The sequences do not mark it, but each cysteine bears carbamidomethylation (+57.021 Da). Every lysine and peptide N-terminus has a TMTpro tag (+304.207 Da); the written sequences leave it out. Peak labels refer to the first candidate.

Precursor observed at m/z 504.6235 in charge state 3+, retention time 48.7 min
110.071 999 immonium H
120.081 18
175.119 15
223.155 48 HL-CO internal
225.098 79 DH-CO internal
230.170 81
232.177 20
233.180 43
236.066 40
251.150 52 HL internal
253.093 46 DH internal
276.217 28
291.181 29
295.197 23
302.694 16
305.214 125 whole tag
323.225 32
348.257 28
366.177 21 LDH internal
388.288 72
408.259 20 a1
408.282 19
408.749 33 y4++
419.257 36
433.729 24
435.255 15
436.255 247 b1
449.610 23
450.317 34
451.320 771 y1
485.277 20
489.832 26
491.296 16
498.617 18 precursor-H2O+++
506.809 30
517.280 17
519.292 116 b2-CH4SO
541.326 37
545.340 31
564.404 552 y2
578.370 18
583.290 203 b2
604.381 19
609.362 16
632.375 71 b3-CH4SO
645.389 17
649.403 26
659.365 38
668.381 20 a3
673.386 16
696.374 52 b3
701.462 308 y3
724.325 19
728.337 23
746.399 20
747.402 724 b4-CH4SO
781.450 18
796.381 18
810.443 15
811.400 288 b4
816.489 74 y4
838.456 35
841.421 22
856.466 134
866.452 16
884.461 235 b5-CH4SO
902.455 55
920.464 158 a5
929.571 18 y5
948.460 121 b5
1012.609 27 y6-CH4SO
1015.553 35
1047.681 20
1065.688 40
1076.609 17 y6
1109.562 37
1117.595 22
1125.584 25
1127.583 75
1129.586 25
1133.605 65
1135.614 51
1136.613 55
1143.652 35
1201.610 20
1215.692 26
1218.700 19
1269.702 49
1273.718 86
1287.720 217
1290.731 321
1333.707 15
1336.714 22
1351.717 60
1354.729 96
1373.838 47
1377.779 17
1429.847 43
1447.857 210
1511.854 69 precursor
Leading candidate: MM[+15.9949]LDHLK (confidence 99%)
Modifications: oxidation on M2
Theoretical neutral mass: 1510.8497 Da
Mass error: -0.7 ppm
Explained intensity: 65%
Backbone bonds with an ion: 6 of 6
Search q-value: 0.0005
Protein match: Isocitrate dehydrogenase [NAD] subunit gamma 1, mitochondrial (Idh3g, P41565)
Peptide ends: one end was not made by the enzyme

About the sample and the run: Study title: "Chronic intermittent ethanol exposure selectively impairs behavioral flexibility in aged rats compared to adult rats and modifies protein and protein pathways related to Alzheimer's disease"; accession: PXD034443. The analysed material came from Rattus norvegicus. Proteolytic enzyme: trypsin. Tandem mass spectra were obtained on Q Exactive HF.